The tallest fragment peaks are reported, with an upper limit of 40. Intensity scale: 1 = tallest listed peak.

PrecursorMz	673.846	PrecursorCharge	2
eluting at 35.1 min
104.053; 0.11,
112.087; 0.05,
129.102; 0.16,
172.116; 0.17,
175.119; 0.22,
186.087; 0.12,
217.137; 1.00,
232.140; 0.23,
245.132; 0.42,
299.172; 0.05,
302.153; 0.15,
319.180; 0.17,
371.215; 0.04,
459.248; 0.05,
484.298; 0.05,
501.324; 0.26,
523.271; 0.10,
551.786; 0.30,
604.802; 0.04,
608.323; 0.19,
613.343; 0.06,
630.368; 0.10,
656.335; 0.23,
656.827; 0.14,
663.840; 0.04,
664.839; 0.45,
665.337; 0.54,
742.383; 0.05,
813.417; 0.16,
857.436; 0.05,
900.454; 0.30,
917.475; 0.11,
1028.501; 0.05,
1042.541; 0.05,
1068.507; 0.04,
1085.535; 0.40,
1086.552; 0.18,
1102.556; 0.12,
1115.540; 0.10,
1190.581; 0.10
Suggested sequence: MLGQSAEELRGR
Estimated confidence: 0.99
PTMs: none
Elemental formula: C54H95N19O19S
Intensity explained: 81%
Cleavages seen: 8 of 11
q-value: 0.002
From protein: Apolipoprotein E (NOP53, A0ABI7Y5R7)
Protein's organism: Felis catus
Observed mass: 1345.677 Da
Termini: one end was not made by the enzyme
Order not fixed by the main ion series: S5-E7, L9-R10
Annotation: 217.137: a2, 665.337: prec-17^2, 664.839: prec-18^2, 245.132: b2, 1085.535: y10-17, 900.454: y8-17, 551.786: y10^2, 501.324: y4, 232.140: y2, 175.119: y1, 608.323: y11^2, 813.417: y7-17, 302.153: b3, 1102.556: y10, 186.087: int GQ, 104.053: immonium M, 917.475: y8, 630.368: y5, 1115.540: b10, 523.271: y9^2, 613.343: y5-17, 1028.501: y9-17, 299.172: int LGQ, 742.383: y6-17, 459.248: y8^2, 484.298: y4-17, 112.087: immonium R-17, 371.215: y3-17

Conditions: The sample under study is from Felis catus. Protease: trypsin. Fragmentation: HCD; instrument: Q Exactive.